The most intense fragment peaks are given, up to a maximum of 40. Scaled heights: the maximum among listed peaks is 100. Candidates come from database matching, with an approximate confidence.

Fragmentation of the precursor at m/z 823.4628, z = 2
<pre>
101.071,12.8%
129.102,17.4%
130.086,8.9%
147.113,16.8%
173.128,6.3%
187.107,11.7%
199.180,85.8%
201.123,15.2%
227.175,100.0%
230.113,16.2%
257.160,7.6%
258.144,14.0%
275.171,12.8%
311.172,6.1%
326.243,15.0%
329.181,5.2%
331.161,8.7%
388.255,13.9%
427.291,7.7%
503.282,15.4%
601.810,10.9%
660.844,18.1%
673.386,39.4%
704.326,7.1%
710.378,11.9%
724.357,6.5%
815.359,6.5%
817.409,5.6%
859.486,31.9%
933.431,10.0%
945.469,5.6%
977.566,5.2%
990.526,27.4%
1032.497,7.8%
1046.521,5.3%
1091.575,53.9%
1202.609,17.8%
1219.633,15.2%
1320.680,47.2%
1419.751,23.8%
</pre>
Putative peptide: LIVTQTMK(cm)GLDIQK - moderate, 75%
Fragment matches: 147.113 y1; 275.171 y2; 388.255 y3; 503.282 y4; 673.386 y6; 859.486 y7; 990.526 y8; 1091.575 y9; 1219.633 y10; 1320.680 y11; 660.844 y11^2+; 1419.751 y12; 710.378 y12^2+; 227.175 b2; 326.243 b3; 427.291 b4; 129.102 y1-18; 130.086 y1-17; 257.160 y2-18; 258.144 y2-17; 1202.609 y10-17; 601.810 y10-17^2+; 199.180 a2; 173.128 internal-VT-28; 201.123 internal-VT; 230.113 internal-TQ; 311.172 internal-VTQ-18; 329.181 internal-VTQ; 331.161 internal-TQT; 101.071 imm. Q

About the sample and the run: Proteolytic enzyme: trypsin. MS/MS acquired on Orbitrap Exploris 480.